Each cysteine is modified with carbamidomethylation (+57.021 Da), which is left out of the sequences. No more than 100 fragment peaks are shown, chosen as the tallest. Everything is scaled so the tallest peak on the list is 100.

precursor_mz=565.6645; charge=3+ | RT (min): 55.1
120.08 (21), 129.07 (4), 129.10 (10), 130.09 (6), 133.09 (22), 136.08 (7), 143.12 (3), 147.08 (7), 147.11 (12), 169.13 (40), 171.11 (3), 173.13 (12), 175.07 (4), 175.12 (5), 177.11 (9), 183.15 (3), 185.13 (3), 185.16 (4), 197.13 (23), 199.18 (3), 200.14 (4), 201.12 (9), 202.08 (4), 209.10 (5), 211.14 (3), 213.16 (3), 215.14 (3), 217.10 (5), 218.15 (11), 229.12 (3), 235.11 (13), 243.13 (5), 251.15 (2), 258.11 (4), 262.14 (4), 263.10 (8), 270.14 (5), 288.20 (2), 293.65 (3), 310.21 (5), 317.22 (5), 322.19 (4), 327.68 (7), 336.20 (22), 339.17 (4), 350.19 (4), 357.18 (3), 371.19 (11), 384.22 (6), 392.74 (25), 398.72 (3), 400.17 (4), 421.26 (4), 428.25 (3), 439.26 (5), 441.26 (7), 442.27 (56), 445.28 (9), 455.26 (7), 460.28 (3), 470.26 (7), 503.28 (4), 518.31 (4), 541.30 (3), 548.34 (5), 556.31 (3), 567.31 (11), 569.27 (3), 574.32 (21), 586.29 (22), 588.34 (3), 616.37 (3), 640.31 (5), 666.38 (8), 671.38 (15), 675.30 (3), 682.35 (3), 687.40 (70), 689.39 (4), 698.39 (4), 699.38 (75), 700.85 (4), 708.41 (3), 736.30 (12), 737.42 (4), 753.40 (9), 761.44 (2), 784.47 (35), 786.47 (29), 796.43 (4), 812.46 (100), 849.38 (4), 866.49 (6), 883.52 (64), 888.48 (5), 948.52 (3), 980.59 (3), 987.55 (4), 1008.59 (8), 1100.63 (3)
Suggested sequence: SNIRDLLPVLEQVAK
Match confidence: 0.99
PTMs: none | Molecular formula: C75H131N21O23 | Calculated monoisotopic mass: 1693.9727 Da | Error: -0.6 ppm | Matched intensity: 69% | Bond coverage: 11 of 14 | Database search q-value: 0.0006 | Species: Cupriavidus necator | Measured neutral mass: 1693.972 Da | Termini: one end was not made by the enzyme
Peak labels:
147.11 → y1
218.15 → y2
317.22 → y3
445.28 → y4
574.32 → y5
687.40 → y6
786.47 → y7
883.52 → y8
442.27 → y8^2
202.08 → b2
586.29 → b5
293.65 → b5^2
699.38 → b6
350.19 → b6^2
812.46 → b7
455.26 → b8^2
1008.59 → b9
129.10 → y1-H2O
130.09 → y1-NH3
200.14 → y2-H2O
201.12 → y2-NH3
428.25 → y4-NH3
556.31 → y5-H2O
569.27 → b5-NH3
682.35 → b6-NH3
671.38 → a6
784.47 → a7
980.59 → a9
143.12 → internal-VA-CO
169.13 → internal-PV-CO
171.11 → internal-VA
183.15 → internal-LP-CO
185.16 → internal-VL-CO
197.13 → internal-PV
211.14 → internal-LP
213.16 → internal-VL
215.14 → internal-LE-CO
229.12 → internal-DL
243.13 → internal-LE
258.11 → internal-EQ
310.21 → internal-LPV
339.17 → internal-EQV-H2O
357.18 → internal-EQV
371.19 → internal-LEQ
439.26 → internal-DLLP
470.26 → internal-VLEQ
567.31 → internal-PVLEQ
666.38 → internal-PVLEQV

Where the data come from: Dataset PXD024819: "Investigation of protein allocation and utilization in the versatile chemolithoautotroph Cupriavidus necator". This sample is of Cupriavidus necator H16 origin. Conditions of this sample: strain: H16 (DSM 428); genome: GCA_000009285.2; material: whole cells; setting: chemostat steady state; medium: minimal medium, ammonium limitation (fructose carbon source); dilution rate: 0.20 per hour. Proteins were cut into peptides with trypsin. Setup: Q Exactive HF, HCD.